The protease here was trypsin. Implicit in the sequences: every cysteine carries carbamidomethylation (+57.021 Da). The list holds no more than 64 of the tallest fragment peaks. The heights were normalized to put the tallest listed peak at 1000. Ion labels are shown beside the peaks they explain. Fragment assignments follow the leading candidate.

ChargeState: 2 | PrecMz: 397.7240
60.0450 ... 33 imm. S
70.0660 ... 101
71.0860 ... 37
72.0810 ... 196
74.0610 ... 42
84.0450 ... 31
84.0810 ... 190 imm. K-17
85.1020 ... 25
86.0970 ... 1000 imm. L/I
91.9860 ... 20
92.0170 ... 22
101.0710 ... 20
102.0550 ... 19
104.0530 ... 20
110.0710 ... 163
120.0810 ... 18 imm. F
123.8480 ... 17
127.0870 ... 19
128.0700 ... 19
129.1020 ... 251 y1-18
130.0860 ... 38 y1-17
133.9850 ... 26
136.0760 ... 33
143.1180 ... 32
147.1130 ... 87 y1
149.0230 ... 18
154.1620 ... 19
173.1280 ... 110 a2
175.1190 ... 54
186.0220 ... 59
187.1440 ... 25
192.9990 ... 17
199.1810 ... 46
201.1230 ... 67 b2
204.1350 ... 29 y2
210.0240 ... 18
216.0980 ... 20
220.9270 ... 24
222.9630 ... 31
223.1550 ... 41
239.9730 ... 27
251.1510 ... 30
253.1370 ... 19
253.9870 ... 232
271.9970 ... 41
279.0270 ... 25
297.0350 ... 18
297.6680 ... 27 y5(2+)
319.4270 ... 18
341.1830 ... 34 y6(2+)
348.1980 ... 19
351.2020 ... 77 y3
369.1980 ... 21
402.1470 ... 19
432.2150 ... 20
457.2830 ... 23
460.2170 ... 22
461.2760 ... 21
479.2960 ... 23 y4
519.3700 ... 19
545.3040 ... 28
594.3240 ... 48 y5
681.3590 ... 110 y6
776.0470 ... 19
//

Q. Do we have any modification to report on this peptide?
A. No, nothing to report.

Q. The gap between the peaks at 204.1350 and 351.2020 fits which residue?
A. With a residue mass of 147.0684, phenylalanine (F) matches the gap of 147.0670.

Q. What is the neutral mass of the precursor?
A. 793.433 Da = 2 × (m/z − 1.00728).

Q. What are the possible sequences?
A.
1) LSDKFGK | 0.99

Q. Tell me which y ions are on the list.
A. y1, y2, y3, y4, y5 and y6.

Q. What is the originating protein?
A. ABC transporter F family member 3 (ABCF3, Q8H0V6), residues 73 to 79; the same sequence is also encoded elsewhere (other genes: 5).

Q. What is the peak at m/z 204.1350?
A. The annotation at m/z 204.1350 is y2, which stands for the last 2 residues (GK), charge 1+.

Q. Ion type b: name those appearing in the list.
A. b2.